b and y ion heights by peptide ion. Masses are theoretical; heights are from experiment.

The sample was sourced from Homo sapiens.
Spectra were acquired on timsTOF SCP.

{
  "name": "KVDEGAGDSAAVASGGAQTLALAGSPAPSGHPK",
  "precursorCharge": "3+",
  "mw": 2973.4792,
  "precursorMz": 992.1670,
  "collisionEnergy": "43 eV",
  "ms2": [[438.246,85,"y4"],[472.240,50,"b4"],[503.259,70,"y11 2+"],[529.262,62,"b5"],[559.801,60,"y12 2+"],[586.283,20,"b13 2+"],[600.299,48,"b6"],[622.331,64,"y6"],[657.320,55,"b7"],[693.368,55,"y7"],[722.339,24,"b17 2+"],[786.368,82,"b18 2+"],[790.421,65,"y8"],[836.892,71,"b19 2+"],[877.453,47,"y9"],[893.434,75,"b20 2+"],[928.953,100,"b21 2+"],[930.416,42,"b10"],[934.474,67,"y10"],[937.990,75,"y21 2+"],[985.495,71,"b22 2+"],[987.524,66,"y22 2+"],[1005.511,50,"y11"],[1021.013,100,"b23 2+"],[1049.524,88,"b24 2+"],[1100.522,86,"b12"],[1118.595,38,"y12"],[1177.085,63,"b27 2+"],[1189.632,8,"y13"],[1366.168,64,"b31 2+"]]
}

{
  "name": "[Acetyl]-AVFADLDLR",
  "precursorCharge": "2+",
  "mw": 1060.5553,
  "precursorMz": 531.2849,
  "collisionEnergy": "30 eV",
  "ms2": [[288.203,84,"y2"],[516.314,73,"y4"],[631.341,66,"y5"],[702.378,100,"y6"],[849.446,73,"y7"]]
}

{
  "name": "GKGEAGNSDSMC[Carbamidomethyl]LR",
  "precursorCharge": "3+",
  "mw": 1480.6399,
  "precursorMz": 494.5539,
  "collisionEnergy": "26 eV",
  "ms2": [[288.203,53,"y2"],[333.657,57,"y5 2+"],[351.164,79,"b8 2+"],[372.188,65,"b4"],[408.678,89,"b9 2+"],[434.686,41,"y7 2+"],[443.225,71,"b5"],[448.234,100,"y3"],[452.194,58,"b10 2+"],[500.246,43,"b6"],[579.274,97,"y4"],[614.289,94,"b7"],[666.306,74,"y5"],[701.321,28,"b8"],[781.333,60,"y6"],[816.348,33,"b9"],[868.365,35,"y7"],[903.380,44,"b10"],[982.408,46,"y8"]]
}

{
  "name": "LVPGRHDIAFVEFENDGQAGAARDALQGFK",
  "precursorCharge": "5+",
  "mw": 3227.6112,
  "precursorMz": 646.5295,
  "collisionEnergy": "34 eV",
  "ms2": [[294.181,27,"y2"],[332.195,31,"y6 2+"],[351.203,45,"y3"],[388.214,76,"b7 2+"],[444.756,43,"b8 2+"],[479.261,40,"y4"],[480.275,57,"b9 2+"],[503.277,61,"y9 2+"],[553.809,46,"b10 2+"],[567.307,57,"y11 2+"],[592.345,45,"y5"],[602.825,66,"y12 2+"],[603.343,24,"b11 2+"],[660.394,40,"b6"],[663.382,49,"y6"],[666.855,46,"y13 2+"],[667.864,100,"b12 2+"],[695.365,73,"y14 2+"],[741.399,47,"b13 2+"],[752.879,48,"y15 2+"],[775.421,21,"b7"],[778.409,16,"y7"],[809.900,51,"y16 2+"],[874.422,51,"y17 2+"],[888.505,28,"b8"],[959.542,44,"b9"],[1012.477,42,"y19 2+"],[1076.585,19,"y10"],[1334.722,39,"b12"]]
}